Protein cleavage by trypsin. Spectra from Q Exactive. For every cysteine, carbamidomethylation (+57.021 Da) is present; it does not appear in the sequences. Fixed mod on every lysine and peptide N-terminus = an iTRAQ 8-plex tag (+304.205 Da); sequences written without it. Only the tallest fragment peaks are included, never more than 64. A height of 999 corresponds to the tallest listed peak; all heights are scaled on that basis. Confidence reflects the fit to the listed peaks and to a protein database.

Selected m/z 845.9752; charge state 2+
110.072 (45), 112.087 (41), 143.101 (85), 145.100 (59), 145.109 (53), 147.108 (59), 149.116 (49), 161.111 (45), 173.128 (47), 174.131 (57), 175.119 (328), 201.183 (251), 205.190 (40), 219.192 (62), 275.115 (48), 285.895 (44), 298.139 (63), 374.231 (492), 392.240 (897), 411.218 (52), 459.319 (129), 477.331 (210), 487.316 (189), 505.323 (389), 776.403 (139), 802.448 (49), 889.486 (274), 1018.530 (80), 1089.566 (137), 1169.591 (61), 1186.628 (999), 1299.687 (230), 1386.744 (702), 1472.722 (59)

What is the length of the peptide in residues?
The peptide has 13 residues.

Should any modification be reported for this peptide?
Negative.

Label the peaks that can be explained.
m/z 1186.628: y11
m/z 392.240: b1
m/z 1386.744: b11-NH3
m/z 505.323: b2
m/z 175.119: y1
m/z 889.486: y8
m/z 1299.687: y12
m/z 477.331: a2
m/z 487.316: b2-H2O
m/z 776.403: y7
m/z 1089.566: y10
m/z 1018.530: y9
m/z 298.139: internal PAE
m/z 1169.591: y11-NH3
m/z 411.218: internal LPAE
m/z 802.448: b5
m/z 112.087: imm(R-NH3)

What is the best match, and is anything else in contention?
SLPAELGNMVSLR
Posterior probability: 0.99

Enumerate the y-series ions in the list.
y1, y7, y8, y9, y10, y11 and y12.

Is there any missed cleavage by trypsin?
Missed sites: 0.